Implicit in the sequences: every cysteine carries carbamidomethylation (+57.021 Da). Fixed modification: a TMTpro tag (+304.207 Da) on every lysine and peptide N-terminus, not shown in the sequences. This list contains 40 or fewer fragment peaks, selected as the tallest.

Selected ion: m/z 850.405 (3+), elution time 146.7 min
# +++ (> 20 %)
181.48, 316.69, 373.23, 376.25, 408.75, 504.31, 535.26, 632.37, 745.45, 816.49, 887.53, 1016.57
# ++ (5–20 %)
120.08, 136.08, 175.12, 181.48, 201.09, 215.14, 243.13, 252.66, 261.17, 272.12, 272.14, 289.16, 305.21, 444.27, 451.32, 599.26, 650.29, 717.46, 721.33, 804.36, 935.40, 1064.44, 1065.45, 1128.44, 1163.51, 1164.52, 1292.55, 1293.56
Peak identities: 136.08 imm(Y), 175.12 y1, 272.12 internal AAE, 272.14 y2-17, 289.16 y2, 305.21 intact tag, 376.25 b1, 504.31 b2, 535.26 y4-64, 599.26 y4, 632.37 b3, 650.29 y5-64, 717.46 a4, 721.33 y6-64, 745.45 b4, 816.49 b5, 887.53 b6, 1016.57 b7, 1128.44 y9-64
Best match: AQQLAAELEVEM(+15.99)MADM(+15.99)YNR (tentative); or AQQLAAELEVEMM(+15.99)ADM(+15.99)YNR (tentative); or AQQLAAELEVEM(+15.99)M(+15.99)ADMYNR (doubtful)
Species: Homo sapiens | Neutral mass: 2548.193 Da

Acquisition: Organisms in this study: Homo sapiens and Mus musculus. Urea lysis, reduction and alkylation, methanol-chloroform precipitation, Lys-C/trypsin digestion, TMTpro 16-plex labelling, high-pH reverse-phase fractionation into 20 pooled fractions, LC-MS/MS on an Orbitrap Eclipse. Sample details: run type: fraction series; material: hippocampus; tmt channels: wild type and Crbn knockout mice (4 each); fraction: 4. Peptides were generated by digestion with trypsin. Instrument used: Orbitrap Eclipse. Fragmentation used: HCD.